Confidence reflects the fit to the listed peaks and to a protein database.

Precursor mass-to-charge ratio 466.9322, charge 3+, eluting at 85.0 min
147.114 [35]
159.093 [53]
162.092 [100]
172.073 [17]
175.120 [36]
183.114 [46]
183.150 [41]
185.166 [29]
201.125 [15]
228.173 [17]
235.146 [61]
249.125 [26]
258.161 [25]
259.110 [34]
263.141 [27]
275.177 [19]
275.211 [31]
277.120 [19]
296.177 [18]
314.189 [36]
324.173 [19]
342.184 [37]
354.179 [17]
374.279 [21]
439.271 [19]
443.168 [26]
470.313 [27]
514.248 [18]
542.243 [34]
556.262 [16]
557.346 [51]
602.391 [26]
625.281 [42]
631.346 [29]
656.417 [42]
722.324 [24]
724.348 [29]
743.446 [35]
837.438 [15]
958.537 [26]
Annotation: 147.114 -> y1, 159.093 -> W immonium, 275.211 -> y2, 314.189 -> a2, 324.173 -> b2-18, 342.184 -> b2, 374.279 -> y3, 602.391 -> y5, 958.537 -> y9
Leading candidate: (+42.01)-LWVGNGQDIVKK (0.85)
Modified residues: acetylation on the N-terminus
Precursor mass error: +5.8 ppm
Matched intensity: 23%
Cleavages seen: 6 of 11
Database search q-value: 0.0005
Precursor neutral mass: 1397.775 Da

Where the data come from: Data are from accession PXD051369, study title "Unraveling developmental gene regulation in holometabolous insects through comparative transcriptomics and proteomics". Species: Bombyx mori. Sample details: material: whole animal; time: egg, freshly laid (white); stage: egg. Protease for the digest: trypsin. MS instrument: Orbitrap Exploris 480 | fragmentation: HCD.